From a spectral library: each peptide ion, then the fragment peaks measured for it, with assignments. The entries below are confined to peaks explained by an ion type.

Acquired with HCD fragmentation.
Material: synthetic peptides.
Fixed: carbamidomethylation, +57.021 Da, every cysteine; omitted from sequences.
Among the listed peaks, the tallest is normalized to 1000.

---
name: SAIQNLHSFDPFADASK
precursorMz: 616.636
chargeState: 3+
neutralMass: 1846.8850
m_z: [131.0817, 735.3676, 159.0766, 305.1821, 234.1452, 110.0715, 431.1932, 491.2461, 420.2091, 356.1928, 487.1938, 242.1500, 129.1024, 147.1131, 225.0983, 1084.4965, 243.1090, 157.1337, 120.0810, 638.3148, 217.1347, 780.3624, 130.0866, 611.2805, 245.1286, 338.1820, 216.1347, 251.1505, 1221.5559, 368.1882, 850.3922, 365.1935, 502.2290, 316.1660, 997.4633, 602.2767, 717.3560, 272.1601, 779.8707, 589.2581, 185.1284, 334.1400, 187.0714, 223.1557, 360.1558, 452.2275, 287.1726, 258.1085, 402.1995, 724.8448, 254.1503, 350.1354, 197.1029]
int: [1000, 702, 409, 347, 332, 325, 278, 259, 242, 241, 226, 214, 209, 199, 176, 171, 165, 155, 153, 141, 125, 121, 120, 105, 103, 97, 94, 92, 89, 85, 82, 80, 79, 74, 68, 66, 65, 63, 47, 45, 44, 43, 40, 37, 34, 33, 31, 28, 27, 26, 25, 23, 22]
assignment: ["a2", "y7", "b2", "y3", "y2", "H immonium", "int DPFA", "y5", "y4", "int IQN", "int HSFD", "int IQ", "y1-18", "y1", "int HS", "y10", "int QN", "int AI-28", "F immonium", "y6", "int PF-28", "y14-17^2+", "y1-17", "y11^2+", "int PF", "int LHS", "y2-18", "int LH", "y11", "y7^2+", "y8", "int NLH", "int PFADA", "int PFA", "y9", "y11-18^2+", "y7-18", "b3", "y14-18^2+", "int PFADAS", "int AI", "int FAD", "int AD", "int LH-28", "int FDP", "int NLHS", "y3-18", "int ADA", "y4-18", "y13^2+", "b3-18", "int SFD", "int HS-28"]
Conf.: 99%